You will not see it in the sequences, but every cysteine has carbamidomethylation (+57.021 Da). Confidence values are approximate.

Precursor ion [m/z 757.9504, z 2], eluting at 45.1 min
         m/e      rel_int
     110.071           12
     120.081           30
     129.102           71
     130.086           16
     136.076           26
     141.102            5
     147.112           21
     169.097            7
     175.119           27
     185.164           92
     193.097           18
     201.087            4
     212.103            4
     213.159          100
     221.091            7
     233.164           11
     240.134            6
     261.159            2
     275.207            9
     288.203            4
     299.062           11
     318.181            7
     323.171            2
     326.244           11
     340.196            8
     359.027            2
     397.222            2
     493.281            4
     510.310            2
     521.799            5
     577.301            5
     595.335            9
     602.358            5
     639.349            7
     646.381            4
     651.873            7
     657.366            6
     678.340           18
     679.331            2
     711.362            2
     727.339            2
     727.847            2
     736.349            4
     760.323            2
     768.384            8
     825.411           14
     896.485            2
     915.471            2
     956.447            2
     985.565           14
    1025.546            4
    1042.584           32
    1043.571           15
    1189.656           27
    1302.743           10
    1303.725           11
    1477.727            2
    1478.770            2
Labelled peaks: immonium F = 120.081; y1-H2O = 129.102; y1-NH3 = 130.086; y1 = 147.112; a2 = 185.164; int. PN = 212.103; b2 = 213.159; int. IF-CO = 233.164; int. IF = 261.159; y2 = 275.207; int. IFG = 318.181; b3 = 326.244; int. PNK = 340.196; int. GPNK = 397.222; y8²⁺ = 493.281; y9²⁺ = 521.799; y10²⁺ = 595.335; y5 = 646.381; y11²⁺ = 651.873; int. PNKLEE = 711.362; y8 = 985.565; y9 = 1042.584; y10 = 1189.656; y11 = 1302.743
Matches:
#1 IVIFGPNKLEEKK: firm, 99%
Mods: none; Elemental formula: C71H119N17O19; Error: -0.4 ppm; Measured neutral mass: 1513.886 Da; Order taken from the database: I1-V2, P6-K8, L9-E11

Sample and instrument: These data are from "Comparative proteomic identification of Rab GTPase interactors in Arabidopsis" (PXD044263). The sample was taken from Arabidopsis thaliana. The study sought candidate interactors of post-Golgi Rab GTPases in Arabidopsis roots. GFP-tagged RAB-A5c, RAB-A2a and RAB-G3f were pulled down with anti-GFP beads from crosslinked microsomes, with untagged wild-type Col-0 plants as control, about three replicates per line. Interactor lists were ranked by comparing the proteomes. Experimental condition: strain: Col-0; material: roots; treatment: naphthyl acetic acid; dose: 5 µM; time: 3 days after treatment (17 days growth); medium: 0.3x Murashige and Skoog, 1% sucrose, liquid; extract: anti-GFP co-immunoprecipitation of crosslinked microsomes. The digestion used trypsin. Mass spectrometer: Q Exactive.